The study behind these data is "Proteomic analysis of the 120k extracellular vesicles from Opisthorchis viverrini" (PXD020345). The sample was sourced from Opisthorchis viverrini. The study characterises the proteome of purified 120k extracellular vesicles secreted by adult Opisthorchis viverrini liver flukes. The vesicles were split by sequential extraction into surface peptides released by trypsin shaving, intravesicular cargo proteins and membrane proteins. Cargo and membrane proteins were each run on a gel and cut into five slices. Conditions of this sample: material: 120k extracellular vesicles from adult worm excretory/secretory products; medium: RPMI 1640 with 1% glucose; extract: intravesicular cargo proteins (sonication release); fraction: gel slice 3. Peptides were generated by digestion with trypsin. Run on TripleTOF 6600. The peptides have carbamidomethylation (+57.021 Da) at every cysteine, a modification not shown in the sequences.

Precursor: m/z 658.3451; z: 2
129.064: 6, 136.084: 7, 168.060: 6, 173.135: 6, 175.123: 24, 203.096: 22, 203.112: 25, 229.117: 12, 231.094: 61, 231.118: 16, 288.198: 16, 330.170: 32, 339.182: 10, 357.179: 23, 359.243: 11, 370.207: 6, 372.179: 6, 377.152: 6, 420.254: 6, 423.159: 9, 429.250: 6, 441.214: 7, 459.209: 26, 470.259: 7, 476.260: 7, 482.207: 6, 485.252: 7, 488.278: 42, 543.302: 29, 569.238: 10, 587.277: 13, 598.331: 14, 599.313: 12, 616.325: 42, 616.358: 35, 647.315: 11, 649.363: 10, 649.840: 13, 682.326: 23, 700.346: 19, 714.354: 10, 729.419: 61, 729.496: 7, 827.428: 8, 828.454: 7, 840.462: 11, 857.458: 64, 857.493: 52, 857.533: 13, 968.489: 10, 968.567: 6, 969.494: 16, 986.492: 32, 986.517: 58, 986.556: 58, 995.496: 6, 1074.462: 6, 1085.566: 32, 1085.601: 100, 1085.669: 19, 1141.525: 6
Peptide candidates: {"TEVEQLQEALR": "99%"}
Mods: none; Calculated monoisotopic mass: 1314.6779 Da; Mass error: -1.7 ppm; Intensity explained: 65%; Cleavages seen: 9 of 10; Measured neutral mass: 1314.676 Da
Interpreted peaks: y1+ (175.123), y2+ (288.198), y3+ (359.243), y4+ (488.278), y5+ (616.325), y6+ (729.419), y7+ (857.493), y7++ (429.250), y8+ (986.517), y9+ (1085.601), y9++ (543.302), b2+ (231.094), b3+ (330.170), b4+ (459.209), b5+ (587.277), b6+ (700.346), y4-H2O+ (470.259), y5-H2O+ (598.331), y5-NH3+ (599.313), y7-NH3+ (840.462), y7-H2O++ (420.254), y8-H2O+ (968.489), y8-NH3+ (969.494), y8-NH3++ (485.252), b4-H2O+ (441.214), b5-H2O+ (569.238), b6-H2O+ (682.326), a2+ (203.096), precursor-H2O++ (649.363), precursor-NH3++ (649.840), internal EV (229.117), internal VEQ (357.179), internal QLQ (370.207)